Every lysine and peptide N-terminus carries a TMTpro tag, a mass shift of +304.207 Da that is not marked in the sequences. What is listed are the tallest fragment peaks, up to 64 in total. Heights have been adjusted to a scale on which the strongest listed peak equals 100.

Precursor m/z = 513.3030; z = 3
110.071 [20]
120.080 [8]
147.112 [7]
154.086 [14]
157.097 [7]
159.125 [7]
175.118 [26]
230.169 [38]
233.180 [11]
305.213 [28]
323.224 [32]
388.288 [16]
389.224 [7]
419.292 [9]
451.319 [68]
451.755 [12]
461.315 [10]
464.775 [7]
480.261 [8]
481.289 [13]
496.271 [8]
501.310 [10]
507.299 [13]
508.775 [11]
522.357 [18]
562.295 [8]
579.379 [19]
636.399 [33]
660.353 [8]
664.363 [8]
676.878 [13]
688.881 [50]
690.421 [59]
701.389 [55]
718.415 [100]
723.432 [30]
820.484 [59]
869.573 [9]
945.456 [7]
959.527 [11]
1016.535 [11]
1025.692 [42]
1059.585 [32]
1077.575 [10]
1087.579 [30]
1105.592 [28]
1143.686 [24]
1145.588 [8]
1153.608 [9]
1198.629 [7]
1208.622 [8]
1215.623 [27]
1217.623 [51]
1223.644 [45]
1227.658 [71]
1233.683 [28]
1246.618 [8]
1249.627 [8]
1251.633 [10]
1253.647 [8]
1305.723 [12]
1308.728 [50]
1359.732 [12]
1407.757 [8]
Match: RGAEPSGGAK - very high, 99%
Modifications: only the fixed ones
Backbone bonds with an ion: 7 of 9
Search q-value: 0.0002
Protein's organism: Mus musculus
Assigned peaks:
* 451.32 = y_1 +K
* 522.36 = y_2 +A
* 579.38 = y_3 +G
* 636.40 = y_4 +G
* 723.43 = y_5 +S
* 820.48 = y_6 +P
* 1077.58 = y_9 +GAE
* 461.32 = b_1 +R
* 718.42 = b_4 +GAE
* 451.76 = b_6++ +PS
* 959.53 = b_7 +G
* 480.26 = b_7++
* 1016.54 = b_8 +G
* 508.78 = b_8++
* 1087.58 = b_9 +A
* 501.31 = b_2-NH3
* 701.39 = b_4-NH3
* 690.42 = a_4
* 1059.59 = a_9
* 507.30 = precursor-H2O+++
* 305.21 = cleaved tag

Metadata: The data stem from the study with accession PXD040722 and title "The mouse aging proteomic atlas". Sample organism: Mus musculus. Recorded for this sample: strain: C57BL/6J; genotype: wild type; mixed in run: ages 6, 15, 24 and 30 months. The digesting enzyme was trypsin. The instrument was Orbitrap Fusion Lumos.